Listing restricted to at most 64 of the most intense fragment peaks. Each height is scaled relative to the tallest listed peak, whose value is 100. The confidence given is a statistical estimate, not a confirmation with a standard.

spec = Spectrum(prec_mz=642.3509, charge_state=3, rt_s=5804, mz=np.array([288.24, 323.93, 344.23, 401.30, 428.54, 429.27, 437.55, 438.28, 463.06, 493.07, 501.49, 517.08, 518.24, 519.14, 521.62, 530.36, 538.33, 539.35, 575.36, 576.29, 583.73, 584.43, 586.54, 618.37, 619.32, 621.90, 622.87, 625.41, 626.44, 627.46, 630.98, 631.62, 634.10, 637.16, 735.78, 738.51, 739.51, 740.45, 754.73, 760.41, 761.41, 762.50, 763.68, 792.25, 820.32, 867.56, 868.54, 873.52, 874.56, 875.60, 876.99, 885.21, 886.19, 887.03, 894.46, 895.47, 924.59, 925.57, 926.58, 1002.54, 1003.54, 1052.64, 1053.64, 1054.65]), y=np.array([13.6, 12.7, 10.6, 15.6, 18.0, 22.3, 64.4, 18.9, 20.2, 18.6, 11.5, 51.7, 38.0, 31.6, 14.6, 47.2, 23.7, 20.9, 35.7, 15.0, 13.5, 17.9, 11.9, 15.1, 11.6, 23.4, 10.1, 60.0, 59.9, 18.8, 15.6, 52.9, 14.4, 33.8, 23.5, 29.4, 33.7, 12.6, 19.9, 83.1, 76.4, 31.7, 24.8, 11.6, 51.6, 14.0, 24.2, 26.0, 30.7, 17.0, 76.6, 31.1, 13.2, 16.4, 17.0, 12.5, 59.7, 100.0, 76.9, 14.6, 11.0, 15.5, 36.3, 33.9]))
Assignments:
- 288.24: y2
- 344.23: b1
- 401.30: y3
- 463.06: y8 2+
- 501.49: b8 2+
- 538.33: y4
- 575.36: b4
- 576.29: b4 isotope
- 618.37: a5
- 625.41: y5
- 738.51: y6
- 760.41: b6
- 867.56: y7
- 873.52: b7
- 924.59: y8
- 1052.64: y9
Suggested sequence: [TMT6plex]-NSSGANLQGELSHIIR - 99%
Modifications: a TMT 6/10/11-plex tag on the N-terminus; Chemical formula: C78[13C]4H138N25[15N]O27; Explained intensity: 24%; Bond coverage: 11 of 15; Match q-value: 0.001; Source protein: Zinc finger ZZ-type and EF-hand domain-containing protein 1 (ZZEF1, O43149); Precursor neutral mass: 1924.031 Da; Residues the ladder does not order: S2-G4, A5-N6, I15-R16

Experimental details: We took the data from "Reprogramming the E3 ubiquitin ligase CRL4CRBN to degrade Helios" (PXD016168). The sample was taken from Homo sapiens. Sample conditions: run type: fraction series; strain: Jurkat; material: cells; health: T-cell acute lymphoblastic leukemia cell line; time: 4 hours; tmt channels: vehicle (DMSO) x3, ALV1 1 µM, ALV2 1 µM; fraction: 10. Protein digestion was performed with trypsin. Instrument: Orbitrap Fusion Lumos, CID. Fragments were measured at unit resolution, so match them within 0.5 m/z.